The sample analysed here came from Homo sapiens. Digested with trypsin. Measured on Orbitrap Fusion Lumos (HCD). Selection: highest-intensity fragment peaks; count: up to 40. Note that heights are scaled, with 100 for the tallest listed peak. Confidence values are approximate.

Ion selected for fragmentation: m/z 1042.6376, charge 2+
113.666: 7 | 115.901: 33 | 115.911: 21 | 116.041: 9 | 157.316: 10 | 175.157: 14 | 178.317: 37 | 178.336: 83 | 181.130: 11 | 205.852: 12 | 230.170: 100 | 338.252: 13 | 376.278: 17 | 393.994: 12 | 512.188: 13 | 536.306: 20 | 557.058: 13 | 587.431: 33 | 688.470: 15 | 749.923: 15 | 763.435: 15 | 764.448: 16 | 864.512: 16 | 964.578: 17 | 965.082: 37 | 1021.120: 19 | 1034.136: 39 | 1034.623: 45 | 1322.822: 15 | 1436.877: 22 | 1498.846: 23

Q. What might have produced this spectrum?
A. [TMT6plex]-K[TMT6plex]TK[TMT6plex]FENLC[Carbamidomethyl]K[TMT6plex]
Est. probability: 0.99
Alternatives: none close

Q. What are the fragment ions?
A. 230.170 (intact tag); 376.278 (y1); 536.306 (y2); 587.431 (b1); 688.470 (b2); 763.435 (y4); 1034.136 (precursor-NH3^2)

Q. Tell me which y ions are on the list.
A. y1, y2 and y4.